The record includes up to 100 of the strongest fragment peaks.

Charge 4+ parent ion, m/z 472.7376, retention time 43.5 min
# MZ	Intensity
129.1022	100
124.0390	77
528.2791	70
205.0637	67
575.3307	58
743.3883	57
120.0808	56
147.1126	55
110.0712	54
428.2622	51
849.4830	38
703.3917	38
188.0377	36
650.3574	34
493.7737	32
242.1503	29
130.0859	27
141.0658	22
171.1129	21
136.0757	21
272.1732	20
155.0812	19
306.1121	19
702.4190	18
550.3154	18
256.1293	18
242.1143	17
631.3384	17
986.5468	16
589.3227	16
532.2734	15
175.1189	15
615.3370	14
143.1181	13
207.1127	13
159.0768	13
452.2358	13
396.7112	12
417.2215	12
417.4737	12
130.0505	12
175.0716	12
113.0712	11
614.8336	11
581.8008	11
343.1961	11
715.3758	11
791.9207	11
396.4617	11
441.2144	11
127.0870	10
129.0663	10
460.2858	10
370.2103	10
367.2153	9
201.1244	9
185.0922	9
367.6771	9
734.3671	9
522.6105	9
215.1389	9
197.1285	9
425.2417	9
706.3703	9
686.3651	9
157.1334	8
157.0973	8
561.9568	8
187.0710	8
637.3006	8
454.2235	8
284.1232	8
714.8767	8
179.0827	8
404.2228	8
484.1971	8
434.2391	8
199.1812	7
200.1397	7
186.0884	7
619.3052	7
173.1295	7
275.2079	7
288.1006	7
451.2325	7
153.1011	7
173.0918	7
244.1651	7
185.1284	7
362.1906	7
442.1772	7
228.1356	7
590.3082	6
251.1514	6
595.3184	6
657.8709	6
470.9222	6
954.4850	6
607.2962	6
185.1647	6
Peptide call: GM[Oxidation]TPGEAEIHFLENAKK, 0.99
Molecular formula: C82H130N22O27S
Calculated mass: 1886.9196 Da
Precursor error: +0.9 ppm
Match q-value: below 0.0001
Neutral mass: 1886.921 Da
Identified fragments:
- y1-H2O, 129.1022
- y14³⁺, 528.2791
- b2, 205.0637
- y13²⁺, 743.3883
- imm. F, 120.0808
- y1, 147.1126
- imm. H, 110.0712
- y7, 849.4830
- y11²⁺, 650.3574
- y8²⁺, 493.7737
- y1-NH3, 130.0859
- b2-CH4SO, 141.0658
- b3, 306.1121
- y6, 702.4190
- y9²⁺, 550.3154
- internal TPG, 256.1293
- b3-CH4SO, 242.1143
- y8, 986.5468
- y5, 589.3227
- y10²⁺ M+1, 615.3370
- y14⁴⁺ M+1, 396.7112
- y10²⁺, 614.8336
- y6-NH3²⁺, 343.1961
- y12²⁺ M+1, 715.3758
- y14²⁺, 791.9207
- y14⁴⁺, 396.4617
- y4, 460.2858
- y9³⁺, 367.2153
- y7²⁺, 425.2417
- y12-NH3²⁺, 706.3703
- y15³⁺, 561.9568
- internal PGE, 284.1232
- y12²⁺, 714.8767
- y2, 275.2079
- b3-H2O, 288.1006
- internal AEIH, 451.2325
- b5-H2O, 442.1772

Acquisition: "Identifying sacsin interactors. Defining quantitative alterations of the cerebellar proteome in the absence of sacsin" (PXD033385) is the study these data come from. Organisms in this study: Homo sapiens and Mus musculus. The sample: strain: C57BL/6; material: cerebellum; genotype: Sacs knockout; extract: whole tissue lysate (8 M urea); method: Orbitrap Exploris 480. Protease for the digest: trypsin. The method of fragmentation was HCD.